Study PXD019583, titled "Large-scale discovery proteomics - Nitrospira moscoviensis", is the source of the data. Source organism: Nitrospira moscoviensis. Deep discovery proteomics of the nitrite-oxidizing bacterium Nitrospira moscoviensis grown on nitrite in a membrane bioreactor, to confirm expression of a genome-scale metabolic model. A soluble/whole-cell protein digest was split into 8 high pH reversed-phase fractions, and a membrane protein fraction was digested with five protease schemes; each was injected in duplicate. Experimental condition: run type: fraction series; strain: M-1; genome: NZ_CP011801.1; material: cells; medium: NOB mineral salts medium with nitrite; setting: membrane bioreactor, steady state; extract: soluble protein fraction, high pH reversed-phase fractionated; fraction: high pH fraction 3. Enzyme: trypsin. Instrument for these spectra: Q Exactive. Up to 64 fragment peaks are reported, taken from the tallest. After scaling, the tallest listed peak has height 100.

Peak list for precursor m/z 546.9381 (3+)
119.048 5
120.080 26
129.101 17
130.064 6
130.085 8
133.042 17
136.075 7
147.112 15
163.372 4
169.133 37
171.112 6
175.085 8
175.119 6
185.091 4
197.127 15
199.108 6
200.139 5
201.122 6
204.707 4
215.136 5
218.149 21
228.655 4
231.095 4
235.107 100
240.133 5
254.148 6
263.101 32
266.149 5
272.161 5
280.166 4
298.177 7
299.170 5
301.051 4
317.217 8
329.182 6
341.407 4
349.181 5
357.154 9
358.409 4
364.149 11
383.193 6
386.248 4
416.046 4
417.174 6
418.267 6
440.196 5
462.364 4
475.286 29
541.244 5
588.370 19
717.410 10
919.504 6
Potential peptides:
- DFTPVC(cam)TTELGTVAK (very strong)
Formula: C71H115N17O25S
Calculated monoisotopic mass: 1637.7971 Da
Precursor error: -2.8 ppm
Intensity explained: 77%
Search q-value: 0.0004
From protein: Peroxiredoxin (bcp3, A0A0K2GCR5)
Position in protein: 40-54
Assigned peaks: [(147.112, "y1"), (218.149, "y2"), (317.217, "y3"), (418.267, "y4"), (475.286, "y5"), (588.370, "y6"), (717.410, "y7"), (919.504, "y9"), (263.101, "b2"), (364.149, "b3"), (129.101, "y1-18"), (130.085, "y1-17"), (200.139, "y2-18"), (201.122, "y2-17"), (235.107, "a2"), (169.133, "int(PV-28)"), (171.112, "int(LG)"), (197.127, "int(PV)"), (199.108, "int(TP)"), (231.095, "int(TE)"), (254.148, "int(LGT-18)"), (272.161, "int(LGT)"), (280.166, "int(TPV-18)"), (298.177, "int(TPV)"), (329.182, "int(GTVA)"), (120.080, "immonium F"), (133.042, "immonium C(cam)")]